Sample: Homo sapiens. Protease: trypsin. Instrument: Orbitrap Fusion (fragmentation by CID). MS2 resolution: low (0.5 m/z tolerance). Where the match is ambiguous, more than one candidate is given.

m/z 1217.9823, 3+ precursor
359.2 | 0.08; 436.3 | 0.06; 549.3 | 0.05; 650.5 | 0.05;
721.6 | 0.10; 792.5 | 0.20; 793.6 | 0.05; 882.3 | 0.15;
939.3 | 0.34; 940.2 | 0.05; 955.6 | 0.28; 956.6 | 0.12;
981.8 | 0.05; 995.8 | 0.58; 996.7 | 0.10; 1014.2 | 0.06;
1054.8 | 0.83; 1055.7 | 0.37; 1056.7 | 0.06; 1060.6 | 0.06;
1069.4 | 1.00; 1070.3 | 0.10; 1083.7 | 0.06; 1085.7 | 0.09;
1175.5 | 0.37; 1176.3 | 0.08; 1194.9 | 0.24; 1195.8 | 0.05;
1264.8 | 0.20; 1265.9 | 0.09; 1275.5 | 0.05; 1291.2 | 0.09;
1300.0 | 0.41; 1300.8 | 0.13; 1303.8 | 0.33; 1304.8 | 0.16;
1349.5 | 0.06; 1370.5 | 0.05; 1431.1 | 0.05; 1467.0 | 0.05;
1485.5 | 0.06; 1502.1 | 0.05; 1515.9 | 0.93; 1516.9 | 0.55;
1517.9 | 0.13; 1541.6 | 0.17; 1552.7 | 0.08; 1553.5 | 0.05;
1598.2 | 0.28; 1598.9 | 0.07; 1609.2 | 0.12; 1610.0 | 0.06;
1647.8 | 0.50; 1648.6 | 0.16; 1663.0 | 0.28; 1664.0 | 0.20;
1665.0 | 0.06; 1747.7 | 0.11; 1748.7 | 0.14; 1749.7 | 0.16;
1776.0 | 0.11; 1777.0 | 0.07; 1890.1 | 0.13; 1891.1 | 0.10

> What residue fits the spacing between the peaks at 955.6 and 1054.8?
A gap of 99.2 fits valine (V), residue mass 99.1.

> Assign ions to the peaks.
359.2 is y3, 1085.7 is y10, 1303.8 is y12, 1515.9 is y14, 1663.0 is y15, 1776.0 is y16, 1890.1 is y17, 1014.2 is y18 2+, 1194.9 is y21 2+, 1300.0 is y23 2+, 1349.5 is y24 2+, 1431.1 is y25 2+, 1502.1 is y27 2+, 1552.7 is y28 2+, 1609.2 is y29 2+, 436.3 is b1, 549.3 is b2, 650.5 is b3, 721.6 is b4, 792.5 is b5, 955.6 is b6, 1054.8 is b7, 1264.8 is b9, 882.3 is b13 2+, 939.3 is b14 2+, 995.8 is b15 2+, 1069.4 is b16 2+, 1175.5 is b18 2+, 1370.5 is b22 2+, 1541.6 is b25 2+, 1598.2 is b26 2+, 1647.8 is b27 2+, 1275.5 is b20-H2O 2+, 793.6 is b5 isotope, 956.6 is b6 isotope, 1055.7 is b7 isotope, 1265.9 is b9 isotope, 1304.8 is y12 isotope, 1516.9 is y14 isotope, 1664.0 is y15 isotope, 1777.0 is y16 isotope, 1891.1 is y17 isotope

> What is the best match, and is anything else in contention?
(tmtpro)-MITAAYVPLPTYHNLFPDSMTATQLLVPSR
Certainty: very strong, 99%

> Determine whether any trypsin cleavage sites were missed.
No missed sites.

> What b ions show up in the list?
b1, b2, b3, b4, b5, b6, b7, b9, b13, b14, b15, b16, b18, b22, b25, b26 and b27.

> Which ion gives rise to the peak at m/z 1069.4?
What appears at m/z 1069.4 is b16 2+, namely the first 16 residues (MITAAYVPLPTYHNLF), charge 2+.